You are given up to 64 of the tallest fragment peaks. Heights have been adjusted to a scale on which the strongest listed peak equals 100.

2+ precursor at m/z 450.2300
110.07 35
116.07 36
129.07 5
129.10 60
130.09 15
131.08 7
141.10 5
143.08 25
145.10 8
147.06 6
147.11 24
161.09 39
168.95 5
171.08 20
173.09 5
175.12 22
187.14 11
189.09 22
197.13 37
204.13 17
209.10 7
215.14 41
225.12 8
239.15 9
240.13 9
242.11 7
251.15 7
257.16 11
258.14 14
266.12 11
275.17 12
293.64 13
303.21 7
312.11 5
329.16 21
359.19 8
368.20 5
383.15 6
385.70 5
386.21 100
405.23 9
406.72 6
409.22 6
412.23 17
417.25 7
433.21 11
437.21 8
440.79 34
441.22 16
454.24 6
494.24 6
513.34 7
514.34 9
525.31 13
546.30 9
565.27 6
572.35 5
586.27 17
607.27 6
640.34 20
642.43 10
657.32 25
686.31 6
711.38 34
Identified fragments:
147.11	y1+
275.17	y2+
412.23	y3+
525.31	y4+
640.34	y5+
711.38	y6+
406.72	y7++
189.09	b2+
129.10	y1-H2O+
130.09	y1-NH3+
257.16	y2-H2O+
258.14	y2-NH3+
171.08	b2-H2O+
242.11	b3-H2O+
161.09	a2+
437.21	int. ADLH
494.24	int. DLHQ
110.07	H immonium
Shortlist:
1. STADLHQK (prob. 0.99)
Monoisotopic mass: 898.4508 Da
Precursor mass error: -6.0 ppm
Backbone bonds with an ion: 7 of 7
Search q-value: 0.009
Neutral mass: 898.445 Da

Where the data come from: Origin (species): Homo sapiens. Sample conditions: strain: A549; material: cell lysate immunoprecipitate; genotype: FGFR3 overexpression; extract: anti-FLAG immunoprecipitation. Protease: trypsin. Run on Orbitrap Exploris 480, fragmented with HCD.